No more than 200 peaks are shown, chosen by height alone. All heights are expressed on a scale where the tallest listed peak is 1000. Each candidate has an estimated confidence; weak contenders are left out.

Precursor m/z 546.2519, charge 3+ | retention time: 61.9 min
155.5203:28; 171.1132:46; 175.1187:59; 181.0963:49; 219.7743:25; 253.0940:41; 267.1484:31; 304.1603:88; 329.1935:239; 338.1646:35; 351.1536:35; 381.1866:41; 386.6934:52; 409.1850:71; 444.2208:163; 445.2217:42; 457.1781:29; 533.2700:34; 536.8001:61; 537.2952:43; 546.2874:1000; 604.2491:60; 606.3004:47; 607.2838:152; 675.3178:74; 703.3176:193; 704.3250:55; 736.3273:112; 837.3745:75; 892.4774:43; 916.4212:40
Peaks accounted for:
y1 175.1187
internal HD 253.0940
a2 267.1484
y3 329.1935
internal HDGV 409.1850
y4 444.2208
y4 13C 445.2217
b5 604.2491
y5 607.2838
b6 703.3176
b6 13C 704.3250
y6 736.3273
y7 837.3745
y8-H2O 916.4212
Best candidate: FFHDGVPTEYN[Deamidated]GPR
Estimated confidence: 99%
Alternatives: none in contention
Formula: C75H101N19O23; Precursor mass error: +1.3 ppm; Explained intensity: 44%; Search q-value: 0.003; Protein match: Protein disulfide-isomerase (RvY_09797-1, A0A1D1VIF5)

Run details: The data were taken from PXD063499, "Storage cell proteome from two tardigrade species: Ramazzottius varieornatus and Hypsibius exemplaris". Species in the dataset: Ramazzottius varieornatus and Hypsibius exemplaris. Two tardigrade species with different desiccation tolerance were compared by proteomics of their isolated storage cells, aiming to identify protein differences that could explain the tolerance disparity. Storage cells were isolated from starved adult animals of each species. Sample details: material: storage cells; treatment: starved 48 h. Peptides were produced with trypsin as the protease. Peptides were fragmented with HCD and the spectra were recorded on Orbitrap Exploris 480.